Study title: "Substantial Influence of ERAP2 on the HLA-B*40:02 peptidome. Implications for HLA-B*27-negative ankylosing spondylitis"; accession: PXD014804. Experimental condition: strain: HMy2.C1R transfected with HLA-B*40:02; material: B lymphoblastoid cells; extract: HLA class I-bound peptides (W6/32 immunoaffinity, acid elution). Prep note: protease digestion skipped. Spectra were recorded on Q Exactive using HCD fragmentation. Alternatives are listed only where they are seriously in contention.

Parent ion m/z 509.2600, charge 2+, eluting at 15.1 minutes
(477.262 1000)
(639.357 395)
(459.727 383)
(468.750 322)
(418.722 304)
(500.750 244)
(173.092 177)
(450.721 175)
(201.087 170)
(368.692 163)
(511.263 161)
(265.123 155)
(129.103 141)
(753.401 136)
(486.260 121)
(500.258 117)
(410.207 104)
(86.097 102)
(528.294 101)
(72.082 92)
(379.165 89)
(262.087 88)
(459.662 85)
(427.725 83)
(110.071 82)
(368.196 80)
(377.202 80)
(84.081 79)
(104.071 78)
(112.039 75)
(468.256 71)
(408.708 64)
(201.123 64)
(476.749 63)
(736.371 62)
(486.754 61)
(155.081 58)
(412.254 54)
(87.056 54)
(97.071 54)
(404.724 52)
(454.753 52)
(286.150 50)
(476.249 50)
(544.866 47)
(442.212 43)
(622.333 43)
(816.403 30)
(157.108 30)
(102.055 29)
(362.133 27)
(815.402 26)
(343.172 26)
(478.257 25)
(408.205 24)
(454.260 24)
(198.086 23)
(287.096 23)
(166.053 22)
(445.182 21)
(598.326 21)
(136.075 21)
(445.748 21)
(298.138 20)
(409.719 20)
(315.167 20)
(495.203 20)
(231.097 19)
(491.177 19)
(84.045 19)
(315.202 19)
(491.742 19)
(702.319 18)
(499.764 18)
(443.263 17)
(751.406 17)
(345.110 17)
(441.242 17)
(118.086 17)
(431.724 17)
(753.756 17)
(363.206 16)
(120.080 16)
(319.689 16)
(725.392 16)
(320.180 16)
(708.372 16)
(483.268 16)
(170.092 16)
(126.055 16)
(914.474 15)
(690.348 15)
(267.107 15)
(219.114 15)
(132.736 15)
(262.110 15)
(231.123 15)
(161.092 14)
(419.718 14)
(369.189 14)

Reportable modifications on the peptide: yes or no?
Yes. Modification entry: oxidation on M8.

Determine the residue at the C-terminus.
The residue is valine (V).

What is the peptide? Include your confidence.
1. REGPAKNM[+15.9949]V (almost certain)

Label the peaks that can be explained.
477.262 -> p-CH4SO(2+), 639.357 -> b6, 500.750 -> p-NH3(2+), 450.721 -> b8(2+), 368.692 -> b7-NH3(2+), 511.263 -> b5, 265.123 -> y2, 753.401 -> b7, 500.258 -> p-H2O(2+), 72.082 -> V immonium, 379.165 -> y3, 368.196 -> b7-H2O(2+), 377.202 -> b7(2+), 84.081 -> K-NH3 immonium, 201.123 -> y2-CH4SO, 736.371 -> b7-NH3, 87.056 -> N immonium, 286.150 -> b2, 442.212 -> b8-NH3(2+), 622.333 -> b6-NH3, 102.055 -> E immonium, 343.172 -> b3, 315.167 -> y3-CH4SO, 84.045 -> E-H2O immonium, 443.263 -> y4-CH4SO, 118.086 -> y1, 320.180 -> b6(2+), 483.268 -> a5

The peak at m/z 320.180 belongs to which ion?
mz=320.180; ion=b6(2+); description=the first 6 residues (REGPAK), charge 2+

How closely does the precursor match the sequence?
Referenced to the computed m/z of 509.2609, the error is -1.8 ppm.

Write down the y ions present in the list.
y1, y2 and y3.